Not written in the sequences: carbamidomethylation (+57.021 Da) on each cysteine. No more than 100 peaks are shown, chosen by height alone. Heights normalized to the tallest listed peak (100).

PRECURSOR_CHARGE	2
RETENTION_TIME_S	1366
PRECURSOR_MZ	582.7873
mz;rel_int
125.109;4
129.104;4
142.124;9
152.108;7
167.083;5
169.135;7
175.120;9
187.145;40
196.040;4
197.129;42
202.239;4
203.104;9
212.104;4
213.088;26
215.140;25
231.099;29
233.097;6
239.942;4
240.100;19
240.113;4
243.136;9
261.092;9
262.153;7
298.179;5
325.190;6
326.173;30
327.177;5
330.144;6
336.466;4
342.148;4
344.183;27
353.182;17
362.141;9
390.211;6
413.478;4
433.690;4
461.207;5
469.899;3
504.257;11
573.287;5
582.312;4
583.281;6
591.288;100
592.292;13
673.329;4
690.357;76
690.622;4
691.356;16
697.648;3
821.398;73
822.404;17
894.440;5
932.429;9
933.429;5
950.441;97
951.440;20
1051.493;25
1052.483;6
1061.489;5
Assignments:
175.120	y1 +R
262.153	y2 +S
390.211	y3 +Q
504.257	y4 +N
591.288	y5 +S
690.357	y6 +V
821.398	y7 +M
950.441	y8 +E
1051.493	y9 +T
215.140	b2 +LT
344.183	b3 +E
673.329	y6-NH3
932.429	y8-H2O
197.129	b2-H2O
326.173	b3-H2O
187.145	a2
203.104	int(TE-CO)
213.088	int(TE-H2O)
231.099	int(TE)
233.097	int(EM-CO)
261.092	int(EM)
330.144	int(SNQ)
362.141	int(TEM)
461.207	int(TEMV)
327.177	b3-H2O+i
592.292	y5+i
691.356	y6+i
822.404	y7+i
933.429	y8-H2O+i
951.440	y8+i
Best candidate: LTEMVSNQSR (99%)
Modified residues: none
Theoretical neutral mass: 1163.5605 Da
Error: -0.4 ppm
Matched intensity: 82%
Cleavages seen: 9 of 9
Taxon: Trichoplusia ni
Neutral mass: 1163.560 Da
Order not fixed by the main ion series: none

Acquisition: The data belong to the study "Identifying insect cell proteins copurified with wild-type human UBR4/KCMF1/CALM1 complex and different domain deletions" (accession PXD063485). The origin of the sample is Trichoplusia ni. Experimental condition: strain: High Five cells; material: purified recombinant human UBR4/KCMF1/CALM1 complex with copurified insect proteins; extract: HisTrap affinity and size-exclusion purification. For digestion, trypsin was used. Instrument and fragmentation method: Orbitrap Exploris 480, HCD.